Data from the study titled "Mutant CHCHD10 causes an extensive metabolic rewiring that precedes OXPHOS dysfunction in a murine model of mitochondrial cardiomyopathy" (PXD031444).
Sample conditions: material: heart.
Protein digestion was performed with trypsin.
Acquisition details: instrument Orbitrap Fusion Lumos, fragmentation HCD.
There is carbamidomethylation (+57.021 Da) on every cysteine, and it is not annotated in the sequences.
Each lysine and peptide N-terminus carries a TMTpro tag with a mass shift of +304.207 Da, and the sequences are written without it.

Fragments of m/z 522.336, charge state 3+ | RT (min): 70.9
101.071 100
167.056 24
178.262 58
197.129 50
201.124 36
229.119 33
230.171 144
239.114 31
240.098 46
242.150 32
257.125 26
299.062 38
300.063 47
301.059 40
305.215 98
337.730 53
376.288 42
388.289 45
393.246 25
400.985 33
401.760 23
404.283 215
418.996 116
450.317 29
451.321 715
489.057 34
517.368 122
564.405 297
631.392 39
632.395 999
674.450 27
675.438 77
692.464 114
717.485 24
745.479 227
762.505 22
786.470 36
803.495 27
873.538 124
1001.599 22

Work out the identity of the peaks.
101.071 (imm Q), 201.124 (internal-LD-CO), 229.119 (internal-LD), 242.150 (internal-LQ), 257.125 (internal-QQ), 305.215 (cleaved tag), 376.288 (a1), 404.283 (b1), 451.321 (y1), 517.368 (b2), 564.405 (y2), 632.395 (b3), 674.450 (y3-H2O), 675.438 (y3-NH3), 692.464 (y3), 717.485 (a4), 745.479 (b4), 803.495 (y4-NH3), 873.538 (b5), 1001.599 (b6)

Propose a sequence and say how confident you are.
VLDLQQIK [secure, 99%]

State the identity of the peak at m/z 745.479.
That's b4 at m/z 745.479, in other words the first 4 residues (VLDL), charge 1+.